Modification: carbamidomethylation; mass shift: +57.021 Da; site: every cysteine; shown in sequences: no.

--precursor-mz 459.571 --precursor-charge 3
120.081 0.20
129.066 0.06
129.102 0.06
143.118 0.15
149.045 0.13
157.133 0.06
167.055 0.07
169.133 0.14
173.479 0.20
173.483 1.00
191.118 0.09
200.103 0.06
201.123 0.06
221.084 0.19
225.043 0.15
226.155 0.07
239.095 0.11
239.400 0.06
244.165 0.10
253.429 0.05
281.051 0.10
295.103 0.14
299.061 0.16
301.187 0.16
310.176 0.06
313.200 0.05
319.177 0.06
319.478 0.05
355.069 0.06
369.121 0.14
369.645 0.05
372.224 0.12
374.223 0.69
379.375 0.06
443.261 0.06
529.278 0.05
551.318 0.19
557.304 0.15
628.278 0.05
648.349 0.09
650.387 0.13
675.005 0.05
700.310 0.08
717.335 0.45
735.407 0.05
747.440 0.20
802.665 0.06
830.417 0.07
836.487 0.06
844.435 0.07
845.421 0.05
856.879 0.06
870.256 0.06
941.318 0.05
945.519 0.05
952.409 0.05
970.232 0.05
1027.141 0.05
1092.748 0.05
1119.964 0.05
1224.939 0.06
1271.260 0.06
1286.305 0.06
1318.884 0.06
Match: GAAFVTICNAAGPK
Certainty: confident
Competing matches: -
Modified residues: only the fixed ones
Matched intensity: 23%
Cleavages seen: 9 of 13
Source protein: Chloroplast triosephosphate isomerase (TIM, Q5S7Y5)
Residues: 266-279
Protein's organism: Chlamydomonas reinhardtii
Neutral mass: 1375.691 Da
Order not shown by the fragments: G1-A2, F4-T6, P13-K14
Peak annotations:
120.081  imm(F)
129.066  b(2)
129.102  y(1)-H2O
200.103  b(3)
226.155  y(2)-H2O
244.165  y(2)
301.187  y(3)
372.224  y(4)
443.261  y(5)
529.278  b(6)-H2O
557.304  y(6)
700.310  y(7)-NH3
717.335  y(7)
830.417  y(8)

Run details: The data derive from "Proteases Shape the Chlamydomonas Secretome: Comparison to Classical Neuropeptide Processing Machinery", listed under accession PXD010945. Sample organism: Chlamydomonas reinhardtii. Recorded for this sample: material: soluble secretome of mating gametes; extract: SDS-PAGE gel slice, tryptic digest. The peptides result from digestion with trypsin. Instrument = Orbitrap Fusion; fragmentation = HCD.